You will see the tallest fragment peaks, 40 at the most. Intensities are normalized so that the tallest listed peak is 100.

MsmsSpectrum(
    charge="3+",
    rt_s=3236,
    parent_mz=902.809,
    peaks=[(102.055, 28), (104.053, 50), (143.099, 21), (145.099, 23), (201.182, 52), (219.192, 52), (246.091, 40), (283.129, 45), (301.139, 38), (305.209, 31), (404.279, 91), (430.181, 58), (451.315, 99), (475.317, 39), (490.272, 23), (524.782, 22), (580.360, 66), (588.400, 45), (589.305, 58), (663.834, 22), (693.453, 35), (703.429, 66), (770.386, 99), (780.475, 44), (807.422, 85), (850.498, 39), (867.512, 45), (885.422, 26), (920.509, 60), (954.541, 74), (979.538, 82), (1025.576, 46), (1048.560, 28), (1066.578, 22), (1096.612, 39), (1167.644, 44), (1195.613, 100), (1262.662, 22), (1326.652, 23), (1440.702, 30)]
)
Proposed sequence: (itraq8)-VALDFESEMNVAAASSSLEK(itraq8), probability 0.99
Formula: C103[13C]14H192N28[15N]2O40S
Theoretical neutral mass: 2705.4043 Da
Share of listed intensity explained: 60%
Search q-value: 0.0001
Measured neutral mass: 2705.405 Da
Termini: one end was not made by the enzyme
Residues the ladder does not order: S17-L18
Peak labels: 451.315: y1; 580.360: y2; 780.475: y4; 867.512: y5; 954.541: y6; 1025.576: y7; 1096.612: y8; 1167.644: y9; 404.279: b1; 475.317: b2; 588.400: b3; 703.429: b4; 850.498: b5; 979.538: b6; 1066.578: b7; 1195.613: b8; 1326.652: b9; 1440.702: b10; 1048.560: b7-H2O; 246.091: int MN; 102.055: immonium E; 104.053: immonium M

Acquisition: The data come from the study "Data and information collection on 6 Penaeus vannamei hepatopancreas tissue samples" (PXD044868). Taxonomy: Penaeus vannamei. Sample conditions: material: hepatopancreas; treatment: white spot syndrome virus infection; time: 12 h post infection. Enzyme used for proteolysis: trypsin. MS used: Q Exactive HF.